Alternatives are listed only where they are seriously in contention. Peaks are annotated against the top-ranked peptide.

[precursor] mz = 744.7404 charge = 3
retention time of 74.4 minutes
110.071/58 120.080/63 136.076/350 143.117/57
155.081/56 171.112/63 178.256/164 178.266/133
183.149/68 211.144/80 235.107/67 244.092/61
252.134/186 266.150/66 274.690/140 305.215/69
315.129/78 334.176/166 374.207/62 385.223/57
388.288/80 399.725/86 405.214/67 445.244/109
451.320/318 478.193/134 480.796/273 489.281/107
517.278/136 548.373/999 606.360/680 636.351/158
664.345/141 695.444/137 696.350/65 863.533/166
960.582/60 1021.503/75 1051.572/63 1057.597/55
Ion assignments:
120.080	immonium F
136.076	immonium Y
143.117	a2
155.081	int PG
171.112	b2
183.149	int PL-CO
211.144	int PL
235.107	int YA
244.092	int QD
252.134	int PPG
266.150	int PPA
274.690	y2 2+
305.215	whole tag
315.129	int AQD
334.176	b3
374.207	int PLY
405.214	b4
451.320	y1
478.193	int YAQD
480.796	y6 2+
517.278	int PPGPPA
548.373	y2
606.360	y9 2+
695.444	y3
863.533	y5
960.582	y6
1021.503	b9
Match: AVYAQDPLYPPGPPAFPK[+304.2071], probability 99%
Mods: a TMTpro tag on K18
Chemical formula: C102[13C]7H159N21[15N]2O27
Calculated monoisotopic mass: 2231.1951 Da
Precursor error: +1.9 ppm
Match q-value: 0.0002
Protein: Titin (Ttn, A2ASS6)
Residues: 21368-21385
Taxon: Mus musculus

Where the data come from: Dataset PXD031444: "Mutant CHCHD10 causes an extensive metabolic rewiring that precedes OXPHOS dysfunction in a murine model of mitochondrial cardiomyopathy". Sample organism: Mus musculus. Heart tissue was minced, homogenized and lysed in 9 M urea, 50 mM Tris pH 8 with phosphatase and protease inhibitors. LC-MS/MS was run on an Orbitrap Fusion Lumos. Conditions of this sample: material: heart. The enzyme used for digestion was trypsin. The spectra come from Orbitrap Fusion Lumos, and fragmentation was by HCD.